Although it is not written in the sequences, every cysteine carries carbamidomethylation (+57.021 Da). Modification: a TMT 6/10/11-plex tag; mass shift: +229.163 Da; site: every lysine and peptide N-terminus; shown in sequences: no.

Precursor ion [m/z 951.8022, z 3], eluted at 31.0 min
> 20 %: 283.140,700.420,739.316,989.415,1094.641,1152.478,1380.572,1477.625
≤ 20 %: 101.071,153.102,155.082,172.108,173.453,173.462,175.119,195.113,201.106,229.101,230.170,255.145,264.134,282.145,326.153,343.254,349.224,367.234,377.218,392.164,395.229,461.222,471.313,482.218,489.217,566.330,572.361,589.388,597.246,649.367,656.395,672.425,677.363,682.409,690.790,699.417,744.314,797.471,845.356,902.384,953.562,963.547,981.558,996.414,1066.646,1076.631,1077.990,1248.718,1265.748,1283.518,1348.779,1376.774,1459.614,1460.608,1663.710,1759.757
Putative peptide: LQTQPPSLPGQPPMYSGTFDCFR 0.99
Modified residues: only the fixed ones; Molecular formula: C125[13C]4H194N31[15N]O37S2; Monoisotopic mass: 2852.3829 Da; Share of listed intensity explained: 88%; Backbone bonds with an ion: 19 of 22; Protein match: Mitochondrial carnitine/acylcarnitine carrier protein (SLC25A20, O43772); Taxon: Homo sapiens; Measured neutral mass: 2852.385 Da; Order not fixed by the main ion series: P6-S7, P9-G10, C21-F22
Explained peaks: 175.12 -> y1 +R, 482.22 -> y3 +CF, 597.25 -> y4 +D, 744.31 -> y5 +F, 845.36 -> y6 +T, 902.38 -> y7 +G, 989.42 -> y8 +S, 1152.48 -> y9 +Y, 1283.52 -> y10 +M, 1380.57 -> y11 +P, 690.79 -> y11^2, 1477.63 -> y12 +P, 739.32 -> y12^2, 1759.76 -> y15 +PGQ, 343.25 -> b1 +L, 471.31 -> b2 +Q, 572.36 -> b3 +T, 700.42 -> b4 +Q, 797.47 -> b5 +P, 981.56 -> b7 +PS, 1094.64 -> b8 +L, 1248.72 -> b10 +PG, 1376.77 -> b11 +Q, 1459.61 -> y12-H2O, 1460.61 -> y12-NH3, 682.41 -> b4-H2O, 963.55 -> b7-H2O, 1076.63 -> b8-H2O, 672.43 -> a4, 953.56 -> a7, 1066.65 -> a8, 1348.78 -> a11, 155.08 -> int(PG), 195.11 -> int(PP), 201.11 -> int(PM-CO), 229.10 -> int(PM), 264.13 -> int(PPS-H2O), 282.15 -> int(PPS), 283.14 -> int(PGQ), 326.15 -> int(PPM), 392.16 -> int(PMY), 395.23 -> int(PPSL), 489.22 -> int(PPMY), 101.07 -> immonium Q, 230.17 -> whole tag

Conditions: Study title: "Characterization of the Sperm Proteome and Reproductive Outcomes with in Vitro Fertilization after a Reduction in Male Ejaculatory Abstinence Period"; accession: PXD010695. The sample was sourced from Homo sapiens. Recorded for this sample: material: sperm from semen; clinical group: normal. The proteins underwent trypsin digestion. Fragmentation by HCD; spectra measured on Orbitrap Fusion.